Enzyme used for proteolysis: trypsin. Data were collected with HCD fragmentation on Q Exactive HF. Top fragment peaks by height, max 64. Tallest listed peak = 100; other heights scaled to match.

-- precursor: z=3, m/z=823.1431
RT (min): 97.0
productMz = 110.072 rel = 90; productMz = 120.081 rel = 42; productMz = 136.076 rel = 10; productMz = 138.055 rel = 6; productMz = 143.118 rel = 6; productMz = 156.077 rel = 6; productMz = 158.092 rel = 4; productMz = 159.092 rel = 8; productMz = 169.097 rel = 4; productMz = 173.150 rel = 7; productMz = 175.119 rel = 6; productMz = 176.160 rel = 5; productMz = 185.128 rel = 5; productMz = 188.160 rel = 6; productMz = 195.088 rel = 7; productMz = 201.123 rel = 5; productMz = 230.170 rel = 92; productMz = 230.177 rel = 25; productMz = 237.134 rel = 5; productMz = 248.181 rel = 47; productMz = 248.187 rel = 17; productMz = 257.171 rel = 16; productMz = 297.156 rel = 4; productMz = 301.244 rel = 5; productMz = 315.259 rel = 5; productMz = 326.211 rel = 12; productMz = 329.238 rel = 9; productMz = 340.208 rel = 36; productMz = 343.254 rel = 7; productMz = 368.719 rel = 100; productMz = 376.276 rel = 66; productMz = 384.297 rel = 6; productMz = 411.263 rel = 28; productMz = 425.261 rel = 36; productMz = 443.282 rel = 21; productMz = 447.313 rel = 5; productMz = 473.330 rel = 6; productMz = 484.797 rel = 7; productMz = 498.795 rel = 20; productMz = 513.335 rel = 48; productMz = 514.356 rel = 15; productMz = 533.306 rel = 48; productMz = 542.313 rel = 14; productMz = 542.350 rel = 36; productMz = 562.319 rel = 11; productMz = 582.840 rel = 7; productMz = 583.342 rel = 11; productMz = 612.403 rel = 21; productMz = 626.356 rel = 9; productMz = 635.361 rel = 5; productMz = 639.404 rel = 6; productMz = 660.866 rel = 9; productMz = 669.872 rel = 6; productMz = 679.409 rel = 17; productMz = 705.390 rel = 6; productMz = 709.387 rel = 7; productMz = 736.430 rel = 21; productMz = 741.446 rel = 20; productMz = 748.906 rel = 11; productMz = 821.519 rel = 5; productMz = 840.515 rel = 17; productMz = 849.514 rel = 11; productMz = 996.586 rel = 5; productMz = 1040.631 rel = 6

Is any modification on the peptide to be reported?
Yes, this peptide has a TMT 6/10/11-plex tag on the N-terminus and a TMT 6/10/11-plex tag on K19.

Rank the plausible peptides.
[TMT6plex]-VNVHGIFSVSSASLVEVHK[TMT6plex]
Reliability: very strong

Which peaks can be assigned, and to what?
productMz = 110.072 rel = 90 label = Imm-H; productMz = 120.081 rel = 42 label = Imm-F; productMz = 136.076 rel = 10 label = ?; productMz = 138.055 rel = 6 label = ?; productMz = 143.118 rel = 6 label = ?; productMz = 156.077 rel = 6 label = ?; productMz = 158.092 rel = 4 label = ?; productMz = 159.092 rel = 8 label = ?; productMz = 169.097 rel = 4 label = ?; productMz = 173.150 rel = 7 label = ?; productMz = 175.119 rel = 6 label = ?; productMz = 176.160 rel = 5 label = ?; productMz = 185.128 rel = 5 label = ?; productMz = 188.160 rel = 6 label = ?; productMz = 195.088 rel = 7 label = internal-HG; productMz = 201.123 rel = 5 label = internal-SL; productMz = 230.170 rel = 92 label = intact tag; productMz = 230.177 rel = 25 label = ?; productMz = 237.134 rel = 5 label = internal-VH; productMz = 248.181 rel = 47 label = ?; productMz = 248.187 rel = 17 label = ?; productMz = 257.171 rel = 16 label = y2++; productMz = 297.156 rel = 4 label = ?; productMz = 301.244 rel = 5 label = a1; productMz = 315.259 rel = 5 label = ?; productMz = 326.211 rel = 12 label = ?; productMz = 329.238 rel = 9 label = b1; productMz = 340.208 rel = 36 label = b4++; productMz = 343.254 rel = 7 label = ?; productMz = 368.719 rel = 100 label = b5++; productMz = 376.276 rel = 66 label = y1; productMz = 384.297 rel = 6 label = ?; productMz = 411.263 rel = 28 label = ?; productMz = 425.261 rel = 36 label = b6++; productMz = 443.282 rel = 21 label = b2; productMz = 447.313 rel = 5 label = ?; productMz = 473.330 rel = 6 label = ?; productMz = 484.797 rel = 7 label = ?; productMz = 498.795 rel = 20 label = b7++; productMz = 513.335 rel = 48 label = y2; productMz = 514.356 rel = 15 label = a3; productMz = 533.306 rel = 48 label = b8-H2O++; productMz = 542.313 rel = 14 label = b8++; productMz = 542.350 rel = 36 label = b3; productMz = 562.319 rel = 11 label = ?; productMz = 582.840 rel = 7 label = b9-H2O++; productMz = 583.342 rel = 11 label = ?; productMz = 612.403 rel = 21 label = y3; productMz = 626.356 rel = 9 label = b10-H2O++; productMz = 635.361 rel = 5 label = b10++; productMz = 639.404 rel = 6 label = ?; productMz = 660.866 rel = 9 label = ?; productMz = 669.872 rel = 6 label = b11-H2O++; productMz = 679.409 rel = 17 label = b4; productMz = 705.390 rel = 6 label = b12-H2O++; productMz = 709.387 rel = 7 label = ?; productMz = 736.430 rel = 21 label = b5; productMz = 741.446 rel = 20 label = y4; productMz = 748.906 rel = 11 label = b13-H2O++; productMz = 821.519 rel = 5 label = a6; productMz = 840.515 rel = 17 label = y5; productMz = 849.514 rel = 11 label = b6; productMz = 996.586 rel = 5 label = b7; productMz = 1040.631 rel = 6 label = y7

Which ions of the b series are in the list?
b1, b2, b3, b4, b5, b6, b7, b8 and b10.

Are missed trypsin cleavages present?
None.